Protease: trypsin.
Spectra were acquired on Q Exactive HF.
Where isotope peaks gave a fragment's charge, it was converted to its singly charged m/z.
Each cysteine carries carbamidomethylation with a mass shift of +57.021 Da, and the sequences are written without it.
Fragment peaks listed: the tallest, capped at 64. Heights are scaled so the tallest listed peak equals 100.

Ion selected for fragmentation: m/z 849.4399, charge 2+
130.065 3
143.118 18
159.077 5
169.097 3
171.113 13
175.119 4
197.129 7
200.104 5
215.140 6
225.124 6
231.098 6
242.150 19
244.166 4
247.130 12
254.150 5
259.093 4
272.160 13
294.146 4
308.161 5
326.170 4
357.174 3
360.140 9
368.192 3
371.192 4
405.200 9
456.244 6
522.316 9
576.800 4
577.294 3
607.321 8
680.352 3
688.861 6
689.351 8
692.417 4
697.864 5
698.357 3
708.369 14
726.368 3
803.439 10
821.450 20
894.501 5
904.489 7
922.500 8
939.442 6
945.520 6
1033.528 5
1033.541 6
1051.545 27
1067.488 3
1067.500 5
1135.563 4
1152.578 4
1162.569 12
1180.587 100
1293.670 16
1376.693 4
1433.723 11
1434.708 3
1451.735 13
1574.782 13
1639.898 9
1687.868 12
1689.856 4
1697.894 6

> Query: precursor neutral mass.
A neutral mass of 1696.865 Da follows from (m/z − 1.00728) × 2.

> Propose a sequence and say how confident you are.
IQVEHTITEEITGID
How sure: probable, 90%

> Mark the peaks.
247.130 y(2), 405.200 y(4), 242.150 b(2), 607.321 b(5), 708.369 b(6), 821.450 b(7), 922.500 b(8), 1051.545 b(9), 1180.587 b(10), 1293.670 b(11), 697.864 b(12)^2, 1451.735 b(13), 726.368 b(13)^2, 225.124 b(2)-17, 803.439 b(7)-18, 904.489 b(8)-18, 1033.528 b(9)-18, 1162.569 b(10)-18, 688.861 b(12)-18^2, 689.351 b(12)-17^2, 1433.723 b(13)-18, 1434.708 b(13)-17, 894.501 a(8), 143.118 internal GI-28, 159.077 internal TG, 171.113 internal GI, 197.129 internal TI-18, 215.140 internal TI, 231.098 internal TE, 254.150 internal ITG-18, 259.093 internal EE, 272.160 internal ITG, 360.140 internal TEE

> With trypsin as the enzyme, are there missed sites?
No.

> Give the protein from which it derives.
Pyruvate carboxylase (SMACR_05967, A0A8S8ZUM7), residues 316 to 330.

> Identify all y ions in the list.
y2 and y4.

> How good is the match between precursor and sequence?
From the calculated m/z, 849.4332, an error of +7.8 ppm follows.